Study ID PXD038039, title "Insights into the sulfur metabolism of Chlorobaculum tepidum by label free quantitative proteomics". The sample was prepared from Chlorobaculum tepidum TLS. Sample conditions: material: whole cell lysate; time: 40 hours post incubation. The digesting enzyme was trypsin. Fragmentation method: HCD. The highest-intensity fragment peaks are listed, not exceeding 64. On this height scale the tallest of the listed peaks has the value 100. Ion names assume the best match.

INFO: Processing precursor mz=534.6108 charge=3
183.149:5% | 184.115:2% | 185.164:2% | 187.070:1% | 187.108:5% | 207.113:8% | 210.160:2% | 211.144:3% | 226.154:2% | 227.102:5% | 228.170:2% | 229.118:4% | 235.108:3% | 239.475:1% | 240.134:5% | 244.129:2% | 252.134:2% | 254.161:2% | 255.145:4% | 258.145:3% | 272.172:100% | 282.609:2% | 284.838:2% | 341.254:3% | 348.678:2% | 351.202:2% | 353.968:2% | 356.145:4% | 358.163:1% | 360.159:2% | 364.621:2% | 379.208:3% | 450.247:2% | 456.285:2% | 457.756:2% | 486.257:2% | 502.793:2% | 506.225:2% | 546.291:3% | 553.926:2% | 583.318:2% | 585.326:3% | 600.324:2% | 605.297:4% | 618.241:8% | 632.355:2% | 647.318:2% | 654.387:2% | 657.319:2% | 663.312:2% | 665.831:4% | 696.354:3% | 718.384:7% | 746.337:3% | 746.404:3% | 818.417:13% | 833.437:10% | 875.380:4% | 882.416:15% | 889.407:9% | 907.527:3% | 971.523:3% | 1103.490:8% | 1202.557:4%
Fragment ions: b2-H2O 210.160; b2-NH3 211.144; internal KP 226.154; internal PE 227.102; b2 228.170; internal LD 229.118; internal EK-H2O 240.134; y2-H2O 254.161; y2-NH3 255.145; internal EK 258.145; y2 272.172; b3 341.254; internal PEE 356.145; internal LDE 358.163; internal FDP 360.159; b4 456.285; internal LDEK 486.257; b5 585.326; internal PEEFD 618.241; b11-NH3++ 657.319; y5 663.312; b11++ 665.831; y7 889.407
Suggested sequence: KVLDEKPEEFDPR [high, 99%]
Modifications: none; Elemental formula: C71H112N18O24; Calculated mass: 1600.8097 Da; Error: +0.6 ppm; Share of listed intensity explained: 54%; Cleavages seen: 7 of 12; Taxon: Chlorobaculum tepidum; Precursor neutral mass: 1600.811 Da